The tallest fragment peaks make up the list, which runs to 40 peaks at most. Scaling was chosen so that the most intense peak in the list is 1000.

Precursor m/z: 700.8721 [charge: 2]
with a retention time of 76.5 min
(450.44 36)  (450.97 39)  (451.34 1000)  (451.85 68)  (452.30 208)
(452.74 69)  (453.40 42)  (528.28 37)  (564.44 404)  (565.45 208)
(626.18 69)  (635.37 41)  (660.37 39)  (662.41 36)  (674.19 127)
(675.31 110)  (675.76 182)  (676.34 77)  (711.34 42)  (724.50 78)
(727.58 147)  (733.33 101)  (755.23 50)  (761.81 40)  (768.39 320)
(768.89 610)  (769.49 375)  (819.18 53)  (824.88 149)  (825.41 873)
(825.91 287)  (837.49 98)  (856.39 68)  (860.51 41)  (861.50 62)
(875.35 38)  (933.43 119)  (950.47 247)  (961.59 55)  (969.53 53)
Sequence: DNAMLEYLK(+304.21) [0.99]
PTMs: a TMTpro tag on K9
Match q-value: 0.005
Source protein: Ezrin (EZR, P15311)
Location: 185-193
Organism: Homo sapiens
Stretches of unproven order: D1-M4, L5-E6
Annotation:
* 451.34 = y1+
* 564.44 = y2+
* 950.47 = b8+
* 727.58 = y3+
* 674.19 = b6+
* 933.43 = b8-NH3+
* 837.49 = b7+
* 969.53 = y5+
* 528.28 = b5-NH3+

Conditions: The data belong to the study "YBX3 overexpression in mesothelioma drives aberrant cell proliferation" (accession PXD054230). The biological source of the sample is Homo sapiens. Digested with trypsin. Peptides were fragmented with CID and the spectra were recorded on Orbitrap Fusion Lumos. The fragment scans are low resolution (about ±0.5 m/z).